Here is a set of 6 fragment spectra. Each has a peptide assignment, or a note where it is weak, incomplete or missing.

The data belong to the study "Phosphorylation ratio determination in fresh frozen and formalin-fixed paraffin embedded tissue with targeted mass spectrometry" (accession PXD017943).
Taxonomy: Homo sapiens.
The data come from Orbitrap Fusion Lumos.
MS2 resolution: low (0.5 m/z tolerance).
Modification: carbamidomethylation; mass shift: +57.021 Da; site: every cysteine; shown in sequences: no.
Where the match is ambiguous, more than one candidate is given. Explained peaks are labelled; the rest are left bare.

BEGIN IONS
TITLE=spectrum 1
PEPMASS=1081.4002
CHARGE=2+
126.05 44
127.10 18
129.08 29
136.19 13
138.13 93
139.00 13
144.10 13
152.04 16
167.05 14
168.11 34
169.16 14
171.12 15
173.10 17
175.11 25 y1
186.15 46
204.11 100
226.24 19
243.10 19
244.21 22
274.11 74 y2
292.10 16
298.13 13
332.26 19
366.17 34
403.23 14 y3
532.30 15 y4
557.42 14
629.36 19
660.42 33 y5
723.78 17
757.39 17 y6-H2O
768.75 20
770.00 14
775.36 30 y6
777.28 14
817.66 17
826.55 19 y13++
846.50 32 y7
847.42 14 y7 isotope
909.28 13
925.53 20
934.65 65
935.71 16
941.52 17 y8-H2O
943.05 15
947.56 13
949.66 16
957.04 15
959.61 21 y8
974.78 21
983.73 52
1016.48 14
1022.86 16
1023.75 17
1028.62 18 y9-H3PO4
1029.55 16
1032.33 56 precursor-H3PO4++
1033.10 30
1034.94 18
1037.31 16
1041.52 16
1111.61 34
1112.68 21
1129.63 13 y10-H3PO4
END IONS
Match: T(+79.97)DDVS(+79.97)EKTS(+79.97)LADQEEVR
Conf.: tentative
Also possible: T(+79.97)DDVS(+79.97)EKT(+79.97)SLADQEEVR (doubtful); TDDVS(+79.97)EKT(+79.97)S(+79.97)LADQEEVR (doubtful); T(+79.97)DDVSEKT(+79.97)S(+79.97)LADQEEVR (doubtful)
Too few site-determining ions to place the modification firmly.
From protein: Phospholipid-transporting ATPase IA (ATP8A1, Q9Y2Q0)
Measured neutral mass: 2160.786 Da

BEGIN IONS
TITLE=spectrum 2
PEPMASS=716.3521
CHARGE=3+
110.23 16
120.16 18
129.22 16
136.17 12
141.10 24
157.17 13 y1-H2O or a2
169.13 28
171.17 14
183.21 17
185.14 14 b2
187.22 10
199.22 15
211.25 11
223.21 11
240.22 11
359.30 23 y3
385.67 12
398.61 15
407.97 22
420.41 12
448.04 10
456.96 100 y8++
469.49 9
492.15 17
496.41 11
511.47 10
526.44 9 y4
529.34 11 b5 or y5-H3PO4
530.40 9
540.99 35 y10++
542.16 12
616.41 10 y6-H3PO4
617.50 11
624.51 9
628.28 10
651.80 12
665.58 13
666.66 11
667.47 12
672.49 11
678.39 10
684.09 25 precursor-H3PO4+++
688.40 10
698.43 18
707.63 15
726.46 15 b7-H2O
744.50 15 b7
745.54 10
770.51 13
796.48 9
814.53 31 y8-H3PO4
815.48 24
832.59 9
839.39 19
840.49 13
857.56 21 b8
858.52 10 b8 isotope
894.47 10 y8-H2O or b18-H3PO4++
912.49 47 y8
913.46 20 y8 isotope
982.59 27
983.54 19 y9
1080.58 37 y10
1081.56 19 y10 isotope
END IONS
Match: ALEQSQSLPLPAPTSTS(+79.97)PSR
Conf.: fairly confident
Also possible: ALEQSQSLPLPAPTSTSPS(+79.97)R (doubtful); ALEQSQSLPLPAPTS(+79.97)TSPSR (doubtful)
Too few site-determining ions to place the modification firmly.
Modifications: phosphorylation on S17
Precursor error: +1.7 ppm
From protein: Guanine nucleotide exchange factor DBS (MCF2L, O15068)
Measured neutral mass: 2146.034 Da

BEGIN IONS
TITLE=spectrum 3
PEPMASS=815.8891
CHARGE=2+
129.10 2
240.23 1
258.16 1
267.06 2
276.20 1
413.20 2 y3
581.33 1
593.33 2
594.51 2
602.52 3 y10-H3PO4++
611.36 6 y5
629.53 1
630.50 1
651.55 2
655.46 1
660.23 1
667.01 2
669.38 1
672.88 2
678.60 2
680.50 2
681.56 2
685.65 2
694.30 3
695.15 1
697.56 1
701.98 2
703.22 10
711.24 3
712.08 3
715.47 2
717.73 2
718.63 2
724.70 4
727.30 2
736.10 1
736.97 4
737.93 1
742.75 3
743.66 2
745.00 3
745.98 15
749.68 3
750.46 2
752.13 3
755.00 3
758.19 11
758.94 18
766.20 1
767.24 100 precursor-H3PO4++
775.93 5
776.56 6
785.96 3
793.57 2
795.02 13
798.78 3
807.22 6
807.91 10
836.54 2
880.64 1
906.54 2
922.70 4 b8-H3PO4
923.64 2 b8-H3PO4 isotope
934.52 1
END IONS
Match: ISENPRRS(+79.97)PTHEK
Conf.: fairly confident
Modifications: phosphorylation on S8
Precursor error: +0.7 ppm
From protein: Opalin (OPALIN, Q96PE5)
Measured neutral mass: 1629.764 Da

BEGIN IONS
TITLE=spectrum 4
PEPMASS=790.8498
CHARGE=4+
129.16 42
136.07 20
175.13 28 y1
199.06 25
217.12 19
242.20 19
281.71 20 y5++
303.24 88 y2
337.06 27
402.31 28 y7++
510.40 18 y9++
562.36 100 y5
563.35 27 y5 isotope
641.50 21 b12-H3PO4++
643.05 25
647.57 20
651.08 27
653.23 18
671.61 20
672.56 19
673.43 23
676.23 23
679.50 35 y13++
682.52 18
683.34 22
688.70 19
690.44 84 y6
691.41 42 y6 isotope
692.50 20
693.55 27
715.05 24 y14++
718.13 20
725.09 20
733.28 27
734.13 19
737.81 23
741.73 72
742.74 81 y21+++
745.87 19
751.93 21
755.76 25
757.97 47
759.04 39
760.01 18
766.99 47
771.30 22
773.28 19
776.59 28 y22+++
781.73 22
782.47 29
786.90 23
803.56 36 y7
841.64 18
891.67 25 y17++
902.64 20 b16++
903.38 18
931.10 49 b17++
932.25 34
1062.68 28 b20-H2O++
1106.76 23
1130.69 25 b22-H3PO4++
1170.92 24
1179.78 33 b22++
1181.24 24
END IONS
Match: LDVS(+79.97)HSDTEESVTDHAGPPSSELQGSDKR
Conf.: doubtful
Also possible: LDVSHS(+79.97)DTEESVTDHAGPPSSELQGSDKR (doubtful); LDVSHSDT(+79.97)EESVTDHAGPPSSELQGSDKR (doubtful); LDVSHSDTEES(+79.97)VTDHAGPPSSELQGSDKR (doubtful)
Too few site-determining ions to place the modification firmly.
From protein: Ankyrin-3 (ANK3, Q12955)
Measured neutral mass: 3159.370 Da

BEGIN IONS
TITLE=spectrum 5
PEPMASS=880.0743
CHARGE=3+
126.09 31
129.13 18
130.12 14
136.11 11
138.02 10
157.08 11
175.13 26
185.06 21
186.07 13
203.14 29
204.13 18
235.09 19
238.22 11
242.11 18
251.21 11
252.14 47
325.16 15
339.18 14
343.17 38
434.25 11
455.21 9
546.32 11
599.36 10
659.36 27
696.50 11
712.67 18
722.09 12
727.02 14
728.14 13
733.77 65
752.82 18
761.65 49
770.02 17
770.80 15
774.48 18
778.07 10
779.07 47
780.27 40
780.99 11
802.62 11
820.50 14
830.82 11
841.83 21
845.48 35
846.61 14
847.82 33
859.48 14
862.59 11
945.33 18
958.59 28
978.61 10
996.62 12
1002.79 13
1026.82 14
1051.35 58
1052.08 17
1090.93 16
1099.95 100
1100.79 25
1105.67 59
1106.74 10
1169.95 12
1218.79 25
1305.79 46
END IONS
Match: no confident match
Measured neutral mass: 2637.201 Da

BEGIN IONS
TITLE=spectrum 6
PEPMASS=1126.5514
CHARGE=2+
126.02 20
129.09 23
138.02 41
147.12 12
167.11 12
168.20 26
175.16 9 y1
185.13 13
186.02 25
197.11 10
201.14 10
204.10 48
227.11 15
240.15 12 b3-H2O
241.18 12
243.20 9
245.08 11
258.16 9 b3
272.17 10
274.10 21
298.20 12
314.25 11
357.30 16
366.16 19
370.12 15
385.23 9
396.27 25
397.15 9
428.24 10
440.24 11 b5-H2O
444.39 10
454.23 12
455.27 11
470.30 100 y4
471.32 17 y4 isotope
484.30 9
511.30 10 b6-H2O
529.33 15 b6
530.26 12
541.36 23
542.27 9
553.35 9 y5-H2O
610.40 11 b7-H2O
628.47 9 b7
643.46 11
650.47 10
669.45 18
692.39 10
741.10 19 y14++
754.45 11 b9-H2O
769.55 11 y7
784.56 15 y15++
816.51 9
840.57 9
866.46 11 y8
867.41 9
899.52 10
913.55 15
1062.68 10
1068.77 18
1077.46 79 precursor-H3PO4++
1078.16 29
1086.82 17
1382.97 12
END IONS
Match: GSLAEAVGSPPPAAT(+79.97)PTPTPPTR
Conf.: fairly confident
Modifications: phosphorylation on T15
Precursor error: -0.1 ppm
From protein: Epsin-1 (EPN1, Q9Y6I3)
Measured neutral mass: 2251.088 Da